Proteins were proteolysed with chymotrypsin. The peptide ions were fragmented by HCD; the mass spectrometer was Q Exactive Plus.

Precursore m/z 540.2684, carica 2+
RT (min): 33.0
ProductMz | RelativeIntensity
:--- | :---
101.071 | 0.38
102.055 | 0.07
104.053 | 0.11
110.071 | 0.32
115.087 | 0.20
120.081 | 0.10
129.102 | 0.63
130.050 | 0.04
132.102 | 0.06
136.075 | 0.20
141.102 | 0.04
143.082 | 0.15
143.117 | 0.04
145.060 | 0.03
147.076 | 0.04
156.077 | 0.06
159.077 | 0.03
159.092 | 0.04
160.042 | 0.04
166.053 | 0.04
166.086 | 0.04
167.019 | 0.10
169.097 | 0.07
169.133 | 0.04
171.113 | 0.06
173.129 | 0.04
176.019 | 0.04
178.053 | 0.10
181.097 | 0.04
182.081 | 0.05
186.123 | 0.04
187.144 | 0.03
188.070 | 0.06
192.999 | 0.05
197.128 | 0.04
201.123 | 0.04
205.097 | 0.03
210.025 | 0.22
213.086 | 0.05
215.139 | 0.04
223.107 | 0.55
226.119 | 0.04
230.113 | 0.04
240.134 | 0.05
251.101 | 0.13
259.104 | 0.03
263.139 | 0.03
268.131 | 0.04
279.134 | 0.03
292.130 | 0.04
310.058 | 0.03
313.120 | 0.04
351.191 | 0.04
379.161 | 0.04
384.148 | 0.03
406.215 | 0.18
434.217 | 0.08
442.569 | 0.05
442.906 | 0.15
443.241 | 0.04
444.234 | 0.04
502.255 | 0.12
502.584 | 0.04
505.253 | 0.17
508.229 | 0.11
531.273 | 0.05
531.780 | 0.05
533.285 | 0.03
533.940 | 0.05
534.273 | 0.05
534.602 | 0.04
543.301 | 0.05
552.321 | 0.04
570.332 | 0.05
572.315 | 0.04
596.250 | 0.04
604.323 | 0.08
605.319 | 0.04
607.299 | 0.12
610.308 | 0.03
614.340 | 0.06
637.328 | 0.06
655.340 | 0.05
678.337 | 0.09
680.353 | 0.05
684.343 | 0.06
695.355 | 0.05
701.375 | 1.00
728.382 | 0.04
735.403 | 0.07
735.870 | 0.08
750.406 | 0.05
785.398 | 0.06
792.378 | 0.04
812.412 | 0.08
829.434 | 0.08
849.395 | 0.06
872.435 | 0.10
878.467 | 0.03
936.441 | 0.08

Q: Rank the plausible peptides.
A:
* SYQPVAQRM [0.99]

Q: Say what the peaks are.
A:
101.071: immonium Q
104.053: immonium M
136.075: immonium Y
223.107: a2
251.101: b2
351.191: y6^2
379.161: b3
434.217: y3
505.253: y4
552.321: internal-PVAQR
604.323: y5
684.343: y6-NH3
701.375: y6
812.412: y7-NH3
829.434: y7

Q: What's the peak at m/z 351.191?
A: m/z 351.191 is assigned as y6^2, that is, the last 6 residues (PVAQRM), charge 2+.

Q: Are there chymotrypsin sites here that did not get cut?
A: No cut occurred after Y2, so the count is 1.